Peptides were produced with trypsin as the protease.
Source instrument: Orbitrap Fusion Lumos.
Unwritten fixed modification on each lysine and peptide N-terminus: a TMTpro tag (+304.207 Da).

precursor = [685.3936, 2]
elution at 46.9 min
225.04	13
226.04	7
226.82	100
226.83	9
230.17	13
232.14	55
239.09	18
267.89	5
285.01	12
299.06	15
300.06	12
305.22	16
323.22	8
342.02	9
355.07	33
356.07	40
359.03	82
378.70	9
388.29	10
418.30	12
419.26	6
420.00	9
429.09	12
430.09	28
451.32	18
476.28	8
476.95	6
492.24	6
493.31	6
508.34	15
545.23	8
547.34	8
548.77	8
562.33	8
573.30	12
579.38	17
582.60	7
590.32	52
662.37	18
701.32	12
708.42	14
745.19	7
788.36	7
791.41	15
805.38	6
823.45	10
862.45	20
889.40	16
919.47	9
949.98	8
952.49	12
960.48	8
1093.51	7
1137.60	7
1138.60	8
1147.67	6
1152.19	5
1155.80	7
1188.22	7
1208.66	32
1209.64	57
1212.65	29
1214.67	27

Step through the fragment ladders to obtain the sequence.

The neutral mass is 1368.773 Da for the 2+ precursor at m/z 685.3936.

We read the y series from the C-terminus, starting from water plus a proton (19.018):
y1 451.32: +432.30 = K(+304.21)
y2 508.34: +57.02 = G
y3 579.38: +71.04 = A
y4 708.42: +129.04 = E
y5 823.45: +115.03 = D
y6 952.49: +129.04 = E
Step from the last y ion to MH+: 417.29 = L/I with the terminal +304.21

The b series is read from the N-terminus and starts from a proton (1.007):
b1 418.30: +417.29 = L/I with the terminal +304.21
b2 547.34: +129.04 = E
b3 662.37: +115.03 = D
b4 791.41: +129.04 = E
b5 862.45: +71.04 = A
b6 919.47: +57.02 = G
Gap from the last b ion to MH+ - H2O: 432.30 = K(+304.21)

The match is the peptide LEDEAGK. Its calculated mass is 1368.775 Da. The steps do not tell L from I, so the letters chosen there are not shown by the ladders.

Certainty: confident
Fragment matches:
mz,ion
862.45,b5
662.37,b3
451.32,y1
579.38,y3
305.22,intact tag
508.34,y2
791.41,b4
708.42,y4
418.30,b1
952.49,y6
823.45,y5
919.47,b6
547.34,b2